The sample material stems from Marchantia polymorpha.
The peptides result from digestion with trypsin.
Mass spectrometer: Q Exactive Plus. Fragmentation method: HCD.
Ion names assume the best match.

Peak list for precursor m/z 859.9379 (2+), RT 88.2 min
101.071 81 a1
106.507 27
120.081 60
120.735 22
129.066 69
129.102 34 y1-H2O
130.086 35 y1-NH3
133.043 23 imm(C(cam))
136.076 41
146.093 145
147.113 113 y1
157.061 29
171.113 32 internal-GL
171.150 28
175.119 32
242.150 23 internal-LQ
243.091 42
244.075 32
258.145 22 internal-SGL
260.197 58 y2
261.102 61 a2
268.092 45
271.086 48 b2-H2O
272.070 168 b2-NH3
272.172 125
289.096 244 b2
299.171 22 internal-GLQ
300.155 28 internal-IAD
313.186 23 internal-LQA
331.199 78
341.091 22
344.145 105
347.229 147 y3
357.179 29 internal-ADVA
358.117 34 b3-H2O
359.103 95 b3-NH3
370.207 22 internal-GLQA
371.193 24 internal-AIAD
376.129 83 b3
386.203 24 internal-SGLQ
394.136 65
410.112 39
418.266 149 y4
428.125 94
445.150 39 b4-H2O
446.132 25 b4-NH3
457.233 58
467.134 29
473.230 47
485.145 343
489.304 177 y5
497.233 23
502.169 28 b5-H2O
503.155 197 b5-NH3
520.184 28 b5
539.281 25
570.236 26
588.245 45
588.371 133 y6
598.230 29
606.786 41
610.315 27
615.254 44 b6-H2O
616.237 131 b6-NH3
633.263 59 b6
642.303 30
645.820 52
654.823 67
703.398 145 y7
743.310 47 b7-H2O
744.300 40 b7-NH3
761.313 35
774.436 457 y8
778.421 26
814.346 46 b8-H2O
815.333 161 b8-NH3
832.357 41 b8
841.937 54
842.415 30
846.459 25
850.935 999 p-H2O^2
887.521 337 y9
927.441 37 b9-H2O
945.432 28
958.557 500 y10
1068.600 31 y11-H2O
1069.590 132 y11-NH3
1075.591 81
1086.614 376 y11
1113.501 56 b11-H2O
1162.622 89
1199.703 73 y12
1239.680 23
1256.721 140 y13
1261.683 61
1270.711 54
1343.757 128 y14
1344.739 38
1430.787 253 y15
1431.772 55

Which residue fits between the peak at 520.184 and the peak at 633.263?
The difference is 113.079, which corresponds to leucine or isoleucine (L/I), residue mass 113.084.

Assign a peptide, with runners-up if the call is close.
  QC[+57.0215]SSGLQAIADVAASIK (almost certain)

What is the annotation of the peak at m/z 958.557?
Identity of m/z 958.557: y10 - the last 10 residues (AIADVAASIK), charge 1+.

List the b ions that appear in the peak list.
b2, b3, b5, b6 and b8.

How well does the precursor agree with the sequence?
The expected m/z is 859.9407, making the error -3.3 ppm.

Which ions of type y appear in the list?
y1, y2, y3, y4, y5, y6, y7, y8, y9, y10, y11, y12, y13, y14 and y15.